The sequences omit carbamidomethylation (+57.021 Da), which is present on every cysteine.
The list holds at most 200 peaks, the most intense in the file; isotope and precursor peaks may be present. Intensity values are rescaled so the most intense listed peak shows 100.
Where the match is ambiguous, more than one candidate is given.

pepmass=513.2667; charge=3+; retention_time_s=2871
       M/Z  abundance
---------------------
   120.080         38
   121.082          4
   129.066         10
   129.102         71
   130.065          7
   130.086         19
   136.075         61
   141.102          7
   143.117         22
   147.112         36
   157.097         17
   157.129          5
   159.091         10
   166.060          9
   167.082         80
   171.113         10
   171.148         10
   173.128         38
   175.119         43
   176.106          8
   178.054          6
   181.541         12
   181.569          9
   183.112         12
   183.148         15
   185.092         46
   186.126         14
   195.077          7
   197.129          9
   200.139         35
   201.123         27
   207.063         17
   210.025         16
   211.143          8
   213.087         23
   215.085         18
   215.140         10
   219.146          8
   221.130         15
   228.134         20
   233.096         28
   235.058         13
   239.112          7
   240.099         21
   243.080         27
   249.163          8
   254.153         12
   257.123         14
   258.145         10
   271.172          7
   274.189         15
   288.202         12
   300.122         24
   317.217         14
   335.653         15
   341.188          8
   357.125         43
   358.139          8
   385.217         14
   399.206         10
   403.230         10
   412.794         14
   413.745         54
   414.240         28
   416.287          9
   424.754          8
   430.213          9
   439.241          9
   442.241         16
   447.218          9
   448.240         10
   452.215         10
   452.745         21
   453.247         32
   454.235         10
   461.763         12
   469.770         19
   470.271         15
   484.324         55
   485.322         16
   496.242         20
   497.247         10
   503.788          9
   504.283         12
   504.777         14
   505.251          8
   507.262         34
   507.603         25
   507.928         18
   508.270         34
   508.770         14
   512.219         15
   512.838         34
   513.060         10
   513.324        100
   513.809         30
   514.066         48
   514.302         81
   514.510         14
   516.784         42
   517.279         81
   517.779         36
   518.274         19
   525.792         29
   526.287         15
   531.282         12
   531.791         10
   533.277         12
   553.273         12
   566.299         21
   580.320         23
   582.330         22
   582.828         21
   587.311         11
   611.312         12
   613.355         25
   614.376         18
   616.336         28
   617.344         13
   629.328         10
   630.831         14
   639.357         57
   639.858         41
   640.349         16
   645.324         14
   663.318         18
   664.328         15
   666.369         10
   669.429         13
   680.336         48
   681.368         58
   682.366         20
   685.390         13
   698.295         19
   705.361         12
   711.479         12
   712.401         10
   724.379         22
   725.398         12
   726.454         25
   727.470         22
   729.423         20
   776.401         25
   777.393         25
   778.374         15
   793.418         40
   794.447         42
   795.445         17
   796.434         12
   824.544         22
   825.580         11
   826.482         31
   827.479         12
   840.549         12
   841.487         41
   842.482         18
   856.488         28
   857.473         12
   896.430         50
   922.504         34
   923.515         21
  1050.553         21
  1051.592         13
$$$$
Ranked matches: {"EMNIQQLTNYRK": "almost certain, 99%"}
Mods: none
Mass error: +4.2 ppm
Matched intensity: 28%
Bond coverage: 8 of 11
Measured neutral mass: 1536.778 Da
Ion assignments:
147.112 y1
580.320 y4
681.368 y5
341.188 y5++
794.447 y6
922.504 y7
461.763 y7++
1050.553 y8
525.792 y8++
582.330 y9++
639.357 y10++
129.102 y1-H2O
130.086 y1-NH3
452.745 y7-H2O++
453.247 y7-NH3++
516.784 y8-H2O++
517.279 y8-NH3++
630.831 y10-NH3++
243.080 b2-H2O
357.125 b3-H2O
233.096 a2
507.262 p-H2O+++
136.075 imm(Y)
517.779 y8-NH3++ M+1
582.828 y9++ M+1
639.858 y10++ M+1
682.366 y5 M+1
795.445 y6 M+1
923.515 y7 M+1

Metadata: Sample organism: Homo sapiens. Digestion: trypsin. Precursors were fragmented using HCD; instrument: Orbitrap Eclipse.